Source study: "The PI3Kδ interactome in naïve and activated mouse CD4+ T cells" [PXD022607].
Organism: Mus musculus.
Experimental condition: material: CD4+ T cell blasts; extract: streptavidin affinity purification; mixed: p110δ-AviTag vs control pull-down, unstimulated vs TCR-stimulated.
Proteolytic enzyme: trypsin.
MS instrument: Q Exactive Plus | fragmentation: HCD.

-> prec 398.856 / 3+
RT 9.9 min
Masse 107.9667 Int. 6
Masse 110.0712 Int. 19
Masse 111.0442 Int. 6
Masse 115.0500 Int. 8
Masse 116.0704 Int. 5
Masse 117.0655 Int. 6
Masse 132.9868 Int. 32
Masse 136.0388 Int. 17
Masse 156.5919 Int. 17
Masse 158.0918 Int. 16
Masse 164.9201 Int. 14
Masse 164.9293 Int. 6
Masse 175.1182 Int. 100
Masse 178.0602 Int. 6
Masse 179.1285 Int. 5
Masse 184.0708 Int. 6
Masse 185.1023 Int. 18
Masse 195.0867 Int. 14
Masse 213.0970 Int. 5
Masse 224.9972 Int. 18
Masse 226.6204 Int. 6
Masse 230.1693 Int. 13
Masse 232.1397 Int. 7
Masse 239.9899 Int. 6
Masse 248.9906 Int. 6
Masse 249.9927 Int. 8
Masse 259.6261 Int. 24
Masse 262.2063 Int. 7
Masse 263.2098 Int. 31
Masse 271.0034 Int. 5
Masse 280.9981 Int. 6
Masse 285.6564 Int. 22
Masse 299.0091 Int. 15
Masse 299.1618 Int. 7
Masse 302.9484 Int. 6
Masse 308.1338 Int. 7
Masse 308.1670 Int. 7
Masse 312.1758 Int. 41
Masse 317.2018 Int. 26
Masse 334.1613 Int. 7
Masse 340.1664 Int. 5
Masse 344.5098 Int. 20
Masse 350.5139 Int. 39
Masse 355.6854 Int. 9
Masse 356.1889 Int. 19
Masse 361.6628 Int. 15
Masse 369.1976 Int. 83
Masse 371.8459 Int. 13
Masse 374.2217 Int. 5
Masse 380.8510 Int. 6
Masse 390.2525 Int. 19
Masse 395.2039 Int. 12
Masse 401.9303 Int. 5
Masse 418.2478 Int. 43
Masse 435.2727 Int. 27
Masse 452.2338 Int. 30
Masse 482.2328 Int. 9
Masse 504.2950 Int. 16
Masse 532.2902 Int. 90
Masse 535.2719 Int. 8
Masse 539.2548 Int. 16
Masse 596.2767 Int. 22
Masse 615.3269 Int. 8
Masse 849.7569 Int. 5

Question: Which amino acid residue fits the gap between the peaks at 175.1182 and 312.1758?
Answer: The match is histidine (H): gap 137.0576, residue mass 137.0589.

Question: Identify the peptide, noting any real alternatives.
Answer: (tmt)-STNM(ox)M(ox)GHR
Match probability: 0.95
Other possibilities: none

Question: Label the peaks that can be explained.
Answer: {"110.0712": "immonium H", "156.5919": "y2^2+", "158.0918": "y1-NH3", "175.1182": "y1", "185.1023": "y3^2+", "195.0867": "GH internal", "230.1693": "whole tag", "312.1758": "y2", "317.2018": "b1", "369.1976": "y3", "390.2525": "a2", "418.2478": "b2", "452.2338": "y4-CH4SO", "504.2950": "a3", "532.2902": "b3", "615.3269": "b4-CH4SO"}

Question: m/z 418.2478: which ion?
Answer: The ion b2 gives the peak at m/z 418.2478; it corresponds to the first 2 residues (ST), charge 1+.

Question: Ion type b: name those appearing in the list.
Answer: b1, b2 and b3.